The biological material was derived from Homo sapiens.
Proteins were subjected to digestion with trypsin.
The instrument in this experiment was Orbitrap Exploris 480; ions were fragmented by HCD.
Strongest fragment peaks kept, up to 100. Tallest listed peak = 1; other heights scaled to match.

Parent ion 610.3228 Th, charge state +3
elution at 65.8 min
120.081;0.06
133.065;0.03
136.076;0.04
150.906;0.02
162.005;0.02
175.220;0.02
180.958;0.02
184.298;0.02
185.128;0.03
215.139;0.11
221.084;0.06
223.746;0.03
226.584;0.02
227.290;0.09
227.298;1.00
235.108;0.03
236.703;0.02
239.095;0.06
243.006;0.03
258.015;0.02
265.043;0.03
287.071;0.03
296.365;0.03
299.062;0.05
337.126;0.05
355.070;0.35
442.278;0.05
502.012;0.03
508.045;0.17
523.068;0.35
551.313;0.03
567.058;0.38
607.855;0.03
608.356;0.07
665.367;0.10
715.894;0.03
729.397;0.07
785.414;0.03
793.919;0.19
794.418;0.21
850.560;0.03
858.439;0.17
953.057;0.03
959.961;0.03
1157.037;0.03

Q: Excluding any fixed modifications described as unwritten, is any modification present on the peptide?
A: No, there is none to report.

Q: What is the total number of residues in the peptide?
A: Number of residues: 15.

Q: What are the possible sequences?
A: LEEQDLFRDIQGLPR
Confidence: 99%

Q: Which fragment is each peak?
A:
y4 442.278
y9 2+ 551.313
y10 2+ 607.855
y11 2+ 665.367
y12 2+ 729.397
y13 2+ 793.919
y14 2+ 858.439
a2 215.139
imm. F 120.081
y13 2+ isotope 794.418

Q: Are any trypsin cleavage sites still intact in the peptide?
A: 1, after R8.

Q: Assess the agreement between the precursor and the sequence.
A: Calculated m/z: 610.3232; error: -0.7 ppm.

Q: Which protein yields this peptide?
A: EH domain-containing protein 2 (EHD2, Q9NZN4), residues 273 to 287.

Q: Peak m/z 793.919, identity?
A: The signal at m/z 793.919 is annotated y13 2+: the last 13 residues (EQDLFRDIQGLPR), charge 2+.